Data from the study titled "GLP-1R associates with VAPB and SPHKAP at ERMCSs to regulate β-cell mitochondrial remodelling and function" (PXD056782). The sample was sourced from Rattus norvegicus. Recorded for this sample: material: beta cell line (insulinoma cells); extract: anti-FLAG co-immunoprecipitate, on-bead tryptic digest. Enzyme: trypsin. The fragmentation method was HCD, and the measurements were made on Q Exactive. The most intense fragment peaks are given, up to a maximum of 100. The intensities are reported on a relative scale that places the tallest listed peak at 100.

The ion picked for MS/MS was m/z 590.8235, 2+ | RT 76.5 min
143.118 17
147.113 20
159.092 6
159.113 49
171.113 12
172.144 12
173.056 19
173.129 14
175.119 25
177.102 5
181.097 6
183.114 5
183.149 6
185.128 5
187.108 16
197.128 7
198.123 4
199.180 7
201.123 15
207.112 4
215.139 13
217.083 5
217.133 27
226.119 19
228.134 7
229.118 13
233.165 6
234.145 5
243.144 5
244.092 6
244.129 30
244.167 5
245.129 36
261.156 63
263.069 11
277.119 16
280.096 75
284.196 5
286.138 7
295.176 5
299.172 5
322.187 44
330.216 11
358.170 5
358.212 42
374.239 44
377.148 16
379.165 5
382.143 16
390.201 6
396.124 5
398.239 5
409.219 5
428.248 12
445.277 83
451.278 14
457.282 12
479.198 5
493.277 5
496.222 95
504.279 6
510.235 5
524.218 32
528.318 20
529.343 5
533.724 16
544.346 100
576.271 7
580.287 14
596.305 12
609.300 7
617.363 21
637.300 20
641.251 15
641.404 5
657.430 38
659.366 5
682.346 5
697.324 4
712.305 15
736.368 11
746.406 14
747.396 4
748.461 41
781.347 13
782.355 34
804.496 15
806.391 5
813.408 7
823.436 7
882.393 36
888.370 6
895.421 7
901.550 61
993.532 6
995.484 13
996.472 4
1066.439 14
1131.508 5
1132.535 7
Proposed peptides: unidentified